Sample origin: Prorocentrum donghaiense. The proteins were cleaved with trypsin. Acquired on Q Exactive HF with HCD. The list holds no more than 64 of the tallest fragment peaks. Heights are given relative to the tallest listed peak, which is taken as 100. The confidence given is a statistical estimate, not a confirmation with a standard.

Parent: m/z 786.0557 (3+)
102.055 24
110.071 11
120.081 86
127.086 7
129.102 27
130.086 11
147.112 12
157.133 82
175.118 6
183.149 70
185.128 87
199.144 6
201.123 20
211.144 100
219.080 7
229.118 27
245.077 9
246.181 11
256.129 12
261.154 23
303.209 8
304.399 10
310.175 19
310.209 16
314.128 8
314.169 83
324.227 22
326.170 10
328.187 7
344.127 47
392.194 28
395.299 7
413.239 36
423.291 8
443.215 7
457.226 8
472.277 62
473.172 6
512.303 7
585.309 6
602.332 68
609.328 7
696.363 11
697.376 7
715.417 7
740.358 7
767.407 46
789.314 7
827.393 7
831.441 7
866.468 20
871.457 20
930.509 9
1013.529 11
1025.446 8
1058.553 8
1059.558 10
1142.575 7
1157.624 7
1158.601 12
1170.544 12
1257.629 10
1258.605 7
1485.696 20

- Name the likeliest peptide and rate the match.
  LPIVSMTEPMDEFVASHPEVK
Confidence: confident

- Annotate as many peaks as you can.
  102.055 -> immonium E; 110.071 -> immonium H; 120.081 -> immonium F; 129.102 -> y1-H2O+; 130.086 -> y1-NH3+; 147.112 -> y1+; 183.149 -> a2+; 211.144 -> b2+; 246.181 -> y2+; 310.209 -> PIV internal; 324.227 -> b3+; 326.170 -> PEV internal; 344.127 -> PMD internal; 395.299 -> a4+; 423.291 -> b4+; 472.277 -> y4+; 609.328 -> y5+; 696.363 -> y6+; 767.407 -> y7+; 866.468 -> y8+; 871.457 -> b8+; 1013.529 -> y9+; 1142.575 -> y10+; 1257.629 -> y11+; 1485.696 -> y13+
Apparently also in the isolation window: AIEVVEVDIPIMNK, charge 2, m/z 785.43; its peaks: 185.128 -> b2+; 261.154 -> y2+; 314.169 -> b3+; 392.194 -> y3+; 413.239 -> b4+; 512.303 -> b5+; 602.332 -> y5+; 715.417 -> y6+; 1058.553 -> y9+; 1157.624 -> y10+